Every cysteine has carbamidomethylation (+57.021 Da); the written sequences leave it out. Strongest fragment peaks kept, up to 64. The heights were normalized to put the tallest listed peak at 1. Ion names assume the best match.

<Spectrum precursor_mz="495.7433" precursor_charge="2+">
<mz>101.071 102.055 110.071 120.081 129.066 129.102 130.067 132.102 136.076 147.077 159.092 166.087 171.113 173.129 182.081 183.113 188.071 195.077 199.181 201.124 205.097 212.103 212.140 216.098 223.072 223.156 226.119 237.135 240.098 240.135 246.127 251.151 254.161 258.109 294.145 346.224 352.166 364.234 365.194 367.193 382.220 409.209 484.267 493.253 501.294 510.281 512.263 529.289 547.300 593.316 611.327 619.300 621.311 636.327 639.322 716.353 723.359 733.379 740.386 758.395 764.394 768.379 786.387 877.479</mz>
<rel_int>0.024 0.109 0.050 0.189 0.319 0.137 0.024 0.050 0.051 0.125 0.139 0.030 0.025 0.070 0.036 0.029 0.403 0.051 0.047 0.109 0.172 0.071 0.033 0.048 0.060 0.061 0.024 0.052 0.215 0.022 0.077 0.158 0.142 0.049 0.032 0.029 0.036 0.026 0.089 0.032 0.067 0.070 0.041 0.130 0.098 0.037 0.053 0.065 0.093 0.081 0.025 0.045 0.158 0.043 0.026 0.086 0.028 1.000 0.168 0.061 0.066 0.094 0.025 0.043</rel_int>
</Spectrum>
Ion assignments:
y1+: 205.097
y2+: 352.166
y4+: 636.327
y5+: 733.379
y5++: 367.193
b2+: 258.109
b5+: 639.322
b6+: 786.387
y4-NH3+: 619.300
y5-NH3+: 716.353
b2-H2O+: 240.098
b4-H2O+: 493.253
b5-H2O+: 621.311
b6-H2O+: 768.379
a1+: 102.055
a5+: 611.327
a6+: 758.395
internal QP: 226.119
internal PR: 254.161
internal QPR: 382.220
internal QPRQ: 510.281
internal PRQF: 529.289
Q immonium: 101.071
F immonium: 120.081
W immonium: 159.092
What it could be:
1. EQPRQFW (confident)
Modifications: none | Mass error: +0.1 ppm | Matched intensity: 50% | Order not fixed by the main ion series: E1-Q2, R4-Q5

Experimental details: This sample is of Caenorhabditis elegans origin. Proteolysis was carried out with chymotrypsin.